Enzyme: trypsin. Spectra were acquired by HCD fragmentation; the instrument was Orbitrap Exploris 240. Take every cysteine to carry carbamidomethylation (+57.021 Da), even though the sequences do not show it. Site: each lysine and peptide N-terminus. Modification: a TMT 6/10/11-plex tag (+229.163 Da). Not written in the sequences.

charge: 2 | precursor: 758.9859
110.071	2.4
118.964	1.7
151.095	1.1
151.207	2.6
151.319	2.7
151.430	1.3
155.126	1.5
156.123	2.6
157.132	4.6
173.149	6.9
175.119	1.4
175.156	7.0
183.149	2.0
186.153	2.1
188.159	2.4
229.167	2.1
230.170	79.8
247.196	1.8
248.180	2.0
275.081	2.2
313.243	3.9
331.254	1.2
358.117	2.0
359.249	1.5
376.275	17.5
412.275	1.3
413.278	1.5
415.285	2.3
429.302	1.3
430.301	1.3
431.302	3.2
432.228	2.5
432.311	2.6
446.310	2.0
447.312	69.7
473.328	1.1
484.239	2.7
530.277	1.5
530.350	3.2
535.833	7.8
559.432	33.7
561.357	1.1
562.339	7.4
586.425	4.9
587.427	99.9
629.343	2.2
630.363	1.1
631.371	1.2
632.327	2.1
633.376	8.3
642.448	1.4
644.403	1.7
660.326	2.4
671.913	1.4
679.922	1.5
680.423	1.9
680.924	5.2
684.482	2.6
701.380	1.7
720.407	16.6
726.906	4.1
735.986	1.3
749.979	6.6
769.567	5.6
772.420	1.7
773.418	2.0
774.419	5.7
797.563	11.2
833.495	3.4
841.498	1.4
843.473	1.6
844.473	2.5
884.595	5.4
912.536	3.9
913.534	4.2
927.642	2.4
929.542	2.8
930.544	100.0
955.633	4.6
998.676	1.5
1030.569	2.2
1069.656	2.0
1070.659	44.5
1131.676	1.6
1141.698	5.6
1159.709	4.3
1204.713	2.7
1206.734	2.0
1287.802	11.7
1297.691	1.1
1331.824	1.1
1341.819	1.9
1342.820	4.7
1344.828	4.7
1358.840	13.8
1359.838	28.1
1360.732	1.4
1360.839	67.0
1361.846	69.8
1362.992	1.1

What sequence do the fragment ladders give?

Since the precursor at m/z 758.9859 has charge 2+, its neutral mass is 1515.957 Da.

y ions, from the C-terminus, starting at water plus a proton (19.018):
y1 376.275: +357.257 = K(+229.16)
y2 447.312: +71.037 = A
y3 562.339: +115.027 = D
y4 633.376: +71.037 = A
y5 720.407: +87.031 = S
y6 833.495: +113.088 = L/I
y7 930.544: +97.049 = P
From the last y ion to the whole peptide (MH+): 586.42 = K(+229.16) with the terminal +229.16

The b series goes from the N-terminus, and its starting value is a proton (1.007):
b1 587.427: +586.420 = K(+229.16) with the terminal +229.16
b2 684.482: +97.055 = P
b3 797.563: +113.081 = L/I
b4 884.595: +87.032 = S
b5 955.633: +71.038 = A
b6 1070.659: +115.026 = D
b7 1141.698: +71.039 = A
Whole peptide (MH+, less water) minus the last b ion: 357.26 = K(+229.16)

The matched sequence, KPISADAK, has a theoretical mass of 1515.959 Da. Caveat: nothing in these steps tells L from I.

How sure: 99%
Ions assigned:
376.275	y1
447.312	y2
562.339	y3
633.376	y4
720.407	y5
833.495	y6
930.544	y7
587.427	b1
684.482	b2
797.563	b3
884.595	b4
955.633	b5
1070.659	b6
535.833	b6^2
1141.698	b7
359.249	y1-NH3
429.302	y2-H2O
912.536	y7-H2O
559.432	a1
769.567	a3
927.642	a5
749.979	parent-H2O^2
484.239	internal PISAD
230.170	cleaved tag
913.534	y7-H2O iso1